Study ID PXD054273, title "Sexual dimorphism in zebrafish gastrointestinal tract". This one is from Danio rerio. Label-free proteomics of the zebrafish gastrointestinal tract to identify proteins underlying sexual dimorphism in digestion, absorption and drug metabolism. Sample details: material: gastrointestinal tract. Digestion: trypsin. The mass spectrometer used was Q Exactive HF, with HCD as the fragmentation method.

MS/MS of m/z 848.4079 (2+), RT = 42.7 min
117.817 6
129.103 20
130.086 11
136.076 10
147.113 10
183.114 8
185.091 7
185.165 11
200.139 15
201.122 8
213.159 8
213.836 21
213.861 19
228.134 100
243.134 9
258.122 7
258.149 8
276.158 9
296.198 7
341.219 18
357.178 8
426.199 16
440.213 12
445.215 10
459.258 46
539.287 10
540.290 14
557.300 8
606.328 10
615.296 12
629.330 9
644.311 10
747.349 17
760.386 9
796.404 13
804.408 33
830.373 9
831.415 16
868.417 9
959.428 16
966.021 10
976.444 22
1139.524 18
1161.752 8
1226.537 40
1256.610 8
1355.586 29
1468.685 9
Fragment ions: 147.11 is y1 +K | 276.16 is y2 +E | 747.35 is y6 | 976.44 is y8 +QT | 1139.52 is y9 +Y | 1226.54 is y10 +S | 1355.59 is y11 +E | 1468.69 is y12 +I | 228.13 is b2 +LN | 341.22 is b3 +I | 557.30 is b5 +ES | 129.10 is y1-H2O | 130.09 is y1-NH3 | 258.15 is y2-H2O | 615.30 is y5-NH3 | 830.37 is y7-H2O | 959.43 is y8-NH3 | 539.29 is b5-H2O | 200.14 is a2 | 243.13 is int(IE) | 357.18 is int(NIE) | 136.08 is imm Y
Interpretation: LNIESYQTDQDIEK
ID confidence: very high, 99%
Mass error: +0.8 ppm | Explained intensity: 55% | Bonds covered: 8 of 13 | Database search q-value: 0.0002 | Precursor neutral mass: 1694.801 Da | Order not fixed by the main ion series: L1-N2, Q7-T8, D9-I12